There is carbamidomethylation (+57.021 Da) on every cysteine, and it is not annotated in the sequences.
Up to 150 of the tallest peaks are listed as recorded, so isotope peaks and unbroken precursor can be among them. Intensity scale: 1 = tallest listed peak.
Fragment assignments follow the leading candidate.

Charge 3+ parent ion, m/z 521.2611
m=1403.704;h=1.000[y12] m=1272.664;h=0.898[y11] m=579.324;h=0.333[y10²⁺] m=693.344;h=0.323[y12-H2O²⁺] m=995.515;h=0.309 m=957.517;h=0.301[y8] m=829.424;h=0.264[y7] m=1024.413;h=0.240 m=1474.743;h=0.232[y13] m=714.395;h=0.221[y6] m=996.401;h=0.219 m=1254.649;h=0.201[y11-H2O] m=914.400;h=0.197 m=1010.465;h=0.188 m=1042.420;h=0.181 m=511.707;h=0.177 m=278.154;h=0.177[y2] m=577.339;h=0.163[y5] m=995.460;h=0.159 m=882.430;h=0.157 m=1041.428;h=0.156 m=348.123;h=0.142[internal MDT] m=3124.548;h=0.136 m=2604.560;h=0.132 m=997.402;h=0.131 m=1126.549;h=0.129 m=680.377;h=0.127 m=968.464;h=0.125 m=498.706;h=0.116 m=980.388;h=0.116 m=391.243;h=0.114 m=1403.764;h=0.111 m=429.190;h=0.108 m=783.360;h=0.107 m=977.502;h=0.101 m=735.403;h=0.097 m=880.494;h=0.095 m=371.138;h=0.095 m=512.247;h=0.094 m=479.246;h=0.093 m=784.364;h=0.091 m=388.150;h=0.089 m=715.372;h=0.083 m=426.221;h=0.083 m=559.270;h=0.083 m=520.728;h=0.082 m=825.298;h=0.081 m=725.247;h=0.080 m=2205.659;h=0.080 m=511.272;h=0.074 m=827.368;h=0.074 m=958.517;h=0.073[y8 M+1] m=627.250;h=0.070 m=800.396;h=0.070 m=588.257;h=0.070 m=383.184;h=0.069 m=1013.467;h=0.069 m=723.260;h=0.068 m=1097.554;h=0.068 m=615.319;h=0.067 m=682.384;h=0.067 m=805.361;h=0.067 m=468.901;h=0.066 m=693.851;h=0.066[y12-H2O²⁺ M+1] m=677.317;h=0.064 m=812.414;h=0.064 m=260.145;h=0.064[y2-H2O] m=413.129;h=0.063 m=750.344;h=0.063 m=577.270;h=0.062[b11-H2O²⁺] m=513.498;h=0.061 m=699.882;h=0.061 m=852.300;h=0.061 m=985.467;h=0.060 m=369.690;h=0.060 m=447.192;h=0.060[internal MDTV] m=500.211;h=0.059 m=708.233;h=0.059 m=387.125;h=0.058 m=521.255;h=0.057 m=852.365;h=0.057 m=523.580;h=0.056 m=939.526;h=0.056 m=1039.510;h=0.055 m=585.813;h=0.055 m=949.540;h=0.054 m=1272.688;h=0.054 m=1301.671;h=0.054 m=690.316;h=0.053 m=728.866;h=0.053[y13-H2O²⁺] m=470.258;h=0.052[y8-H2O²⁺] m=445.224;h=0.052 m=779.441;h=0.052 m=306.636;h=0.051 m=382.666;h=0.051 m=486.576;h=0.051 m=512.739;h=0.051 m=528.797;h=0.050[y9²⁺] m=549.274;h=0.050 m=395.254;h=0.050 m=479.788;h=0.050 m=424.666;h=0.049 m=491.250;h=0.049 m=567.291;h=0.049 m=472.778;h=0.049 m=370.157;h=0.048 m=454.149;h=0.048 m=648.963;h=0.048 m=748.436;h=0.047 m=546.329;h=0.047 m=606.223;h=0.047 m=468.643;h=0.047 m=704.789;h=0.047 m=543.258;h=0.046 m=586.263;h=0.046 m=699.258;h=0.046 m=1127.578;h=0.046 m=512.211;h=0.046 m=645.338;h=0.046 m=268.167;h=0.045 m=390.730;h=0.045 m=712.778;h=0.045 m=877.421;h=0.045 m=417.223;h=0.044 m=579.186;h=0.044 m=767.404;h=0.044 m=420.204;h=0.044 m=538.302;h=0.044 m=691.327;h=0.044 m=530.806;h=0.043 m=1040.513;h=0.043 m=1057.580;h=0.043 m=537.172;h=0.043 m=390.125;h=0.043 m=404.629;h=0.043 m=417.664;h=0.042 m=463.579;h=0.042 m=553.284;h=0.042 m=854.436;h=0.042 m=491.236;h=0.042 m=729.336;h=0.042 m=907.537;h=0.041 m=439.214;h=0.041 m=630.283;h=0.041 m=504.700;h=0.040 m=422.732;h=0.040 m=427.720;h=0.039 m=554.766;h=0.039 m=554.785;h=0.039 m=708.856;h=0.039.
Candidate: SAMDTVKDHSVLMK
Match probability: 99%
PTMs: none; Formula: C65H112N18O22S2; Calculated monoisotopic mass: 1560.7640 Da; Error: -1.6 ppm; Cleavages seen: 10 of 13; Measured neutral mass: 1560.761 Da

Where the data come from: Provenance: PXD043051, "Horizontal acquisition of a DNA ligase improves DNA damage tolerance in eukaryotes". The sample material stems from Adineta vaga. The sample: material: whole animal soluble protein extract. Proteins were subjected to digestion with trypsin. These spectra were measured on timsTOF Pro.